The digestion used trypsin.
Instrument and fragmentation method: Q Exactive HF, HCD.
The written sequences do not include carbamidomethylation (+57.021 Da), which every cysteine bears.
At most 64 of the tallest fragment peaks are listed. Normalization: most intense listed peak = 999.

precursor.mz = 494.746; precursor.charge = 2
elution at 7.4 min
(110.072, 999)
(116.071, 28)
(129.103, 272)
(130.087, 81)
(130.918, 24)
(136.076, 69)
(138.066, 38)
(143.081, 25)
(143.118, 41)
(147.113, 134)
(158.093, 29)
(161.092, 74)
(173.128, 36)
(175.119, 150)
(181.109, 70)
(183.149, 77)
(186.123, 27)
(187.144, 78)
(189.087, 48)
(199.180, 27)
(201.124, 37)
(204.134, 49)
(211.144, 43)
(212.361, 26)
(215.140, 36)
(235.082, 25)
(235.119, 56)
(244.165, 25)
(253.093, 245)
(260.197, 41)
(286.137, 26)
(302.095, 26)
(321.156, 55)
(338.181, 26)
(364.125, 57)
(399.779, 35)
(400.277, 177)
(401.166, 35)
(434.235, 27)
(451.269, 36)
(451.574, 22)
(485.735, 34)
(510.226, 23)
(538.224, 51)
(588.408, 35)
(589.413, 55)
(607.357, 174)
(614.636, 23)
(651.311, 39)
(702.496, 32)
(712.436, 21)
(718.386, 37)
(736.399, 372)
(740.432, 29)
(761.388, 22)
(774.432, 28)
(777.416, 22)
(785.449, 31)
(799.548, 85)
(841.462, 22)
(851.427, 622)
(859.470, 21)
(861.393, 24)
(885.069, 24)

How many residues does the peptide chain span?
Peptide length = 8 residues.

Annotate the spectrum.
175.119 y1+, 338.181 y2+, 451.269 y3+, 607.357 y5+, 736.399 y6+, 851.427 y7+, 253.093 b2+, 538.224 b5+, 651.311 b6+, 158.093 y1-NH3+, 321.156 y2-NH3+, 718.386 y6-H2O+, 235.082 b2-H2O+, 364.125 b3-H2O+, 286.137 int. EGV, 401.166 int. DEGV, 110.072 H immonium, 136.076 Y immonium

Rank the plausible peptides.
HDEGVIYR
Estimated confidence: almost certain

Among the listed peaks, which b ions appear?
b2, b5 and b6.